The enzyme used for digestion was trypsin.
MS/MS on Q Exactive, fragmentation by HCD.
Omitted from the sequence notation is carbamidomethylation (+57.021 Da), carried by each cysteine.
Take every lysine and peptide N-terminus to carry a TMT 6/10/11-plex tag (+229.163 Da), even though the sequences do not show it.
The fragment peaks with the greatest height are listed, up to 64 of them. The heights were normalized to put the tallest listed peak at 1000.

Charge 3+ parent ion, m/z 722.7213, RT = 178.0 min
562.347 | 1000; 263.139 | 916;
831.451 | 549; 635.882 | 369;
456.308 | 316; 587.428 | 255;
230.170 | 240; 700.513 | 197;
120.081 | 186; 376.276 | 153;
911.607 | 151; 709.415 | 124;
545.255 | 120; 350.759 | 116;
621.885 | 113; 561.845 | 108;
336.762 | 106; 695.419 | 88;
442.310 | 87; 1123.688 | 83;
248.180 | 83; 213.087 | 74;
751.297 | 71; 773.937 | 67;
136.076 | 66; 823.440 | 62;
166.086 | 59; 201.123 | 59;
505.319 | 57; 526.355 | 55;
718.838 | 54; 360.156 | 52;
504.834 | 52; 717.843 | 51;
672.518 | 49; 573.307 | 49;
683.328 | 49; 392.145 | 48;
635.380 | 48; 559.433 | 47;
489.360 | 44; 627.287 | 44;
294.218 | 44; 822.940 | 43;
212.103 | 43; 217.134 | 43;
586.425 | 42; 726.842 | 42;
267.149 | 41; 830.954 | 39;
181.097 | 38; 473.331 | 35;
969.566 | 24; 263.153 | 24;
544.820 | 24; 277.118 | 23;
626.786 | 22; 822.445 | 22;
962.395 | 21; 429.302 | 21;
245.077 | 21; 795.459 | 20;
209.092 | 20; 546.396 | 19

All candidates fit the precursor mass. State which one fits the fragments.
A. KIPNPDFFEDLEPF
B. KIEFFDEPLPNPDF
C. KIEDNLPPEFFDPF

Option A: KIPNPDFFEDLEPF. The matched b and y ions number 15 for A, 7 for B and 6 for C.

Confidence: 99%
Marked peaks:
b6++ 562.347
y2+ 263.139
b10++ 831.451
b7++ 635.882
b4++ 456.308
b1+ 587.428
cleaved tag 230.170
b2+ 700.513
imm(F) 120.081
b4+ 911.607
b8++ 709.415
b2++ 350.759
b6+ 1123.688
PD internal 213.087
PDFFED internal 751.297
b9++ 773.937
b10-NH3++ isotope 823.440
y1+ 166.086
PDF internal 360.156
b5++ 504.834
a2+ 672.518
FED internal 392.145
a1+ 559.433
b1++ 294.218
b10-NH3++ 822.940
PN internal 212.103
FE internal 277.118
b10-H2O++ 822.445
ED internal 245.077